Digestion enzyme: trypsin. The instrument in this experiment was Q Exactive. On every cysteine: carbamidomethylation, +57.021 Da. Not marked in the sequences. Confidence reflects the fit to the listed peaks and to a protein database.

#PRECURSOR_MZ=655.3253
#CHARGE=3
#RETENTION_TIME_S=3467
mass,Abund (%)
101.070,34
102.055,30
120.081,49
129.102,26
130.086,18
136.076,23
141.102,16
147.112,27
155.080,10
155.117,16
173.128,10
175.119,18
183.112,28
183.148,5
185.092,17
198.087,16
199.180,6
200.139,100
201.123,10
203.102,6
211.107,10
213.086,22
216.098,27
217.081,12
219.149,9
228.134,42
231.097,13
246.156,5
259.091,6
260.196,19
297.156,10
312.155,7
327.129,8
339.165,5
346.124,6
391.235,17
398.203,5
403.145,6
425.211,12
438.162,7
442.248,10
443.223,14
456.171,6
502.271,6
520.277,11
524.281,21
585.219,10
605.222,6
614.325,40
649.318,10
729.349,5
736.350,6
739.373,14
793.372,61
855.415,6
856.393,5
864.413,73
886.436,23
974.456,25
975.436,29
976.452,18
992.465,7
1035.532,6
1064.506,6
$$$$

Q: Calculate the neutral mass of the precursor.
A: 1962.954 Da, the result of (m/z minus 1.00728) times 3.

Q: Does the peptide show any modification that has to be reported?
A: No, none to report.

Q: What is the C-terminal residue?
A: Lysine [K].

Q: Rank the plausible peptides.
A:
  NINTVTTEVQAGSEEMLK	99%

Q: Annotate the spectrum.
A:
m/z 101.07: immonium Q
m/z 102.06: immonium E
m/z 129.10: y(1)-H2O
m/z 130.09: y(1)-NH3
m/z 147.11: y(1)
m/z 173.13: int(TV-CO)
m/z 183.11: int(TV-H2O)
m/z 185.09: int(TT-H2O)
m/z 198.09: int(NT-H2O)
m/z 200.14: a(2)
m/z 201.12: int(TV)
m/z 203.10: int(TT)
m/z 211.11: b(2)-NH3
m/z 213.09: int(TE-H2O)
m/z 216.10: int(NT)
m/z 217.08: int(SE)
m/z 228.13: b(2)
m/z 231.10: int(TE)
m/z 259.09: int(EE)
m/z 260.20: y(2)
m/z 346.12: int(SEE)
m/z 391.24: y(3)
m/z 403.15: int(GSEE)
m/z 425.21: b(4)-H2O
m/z 443.22: b(4)
m/z 502.27: y(4)-H2O
m/z 520.28: y(4)
m/z 524.28: b(5)-H2O
m/z 649.32: y(5)
m/z 736.35: y(6)
m/z 793.37: y(7)
m/z 855.42: b(8)-H2O
m/z 856.39: b(8)-NH3
m/z 864.41: y(8)
m/z 974.46: y(9)-H2O
m/z 975.44: y(9)-NH3
m/z 992.47: y(9)

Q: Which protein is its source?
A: Methyl-accepting chemotaxis protein (HMPREF9195_00141, A0AA87NTB4, Treponema medium), residues 618 to 635 (not unique: other genes encoding it, 1).

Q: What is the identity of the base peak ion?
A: For m/z 200.139, the assignment is a(2): the first 2 residues (NI), charge 1+, minus CO.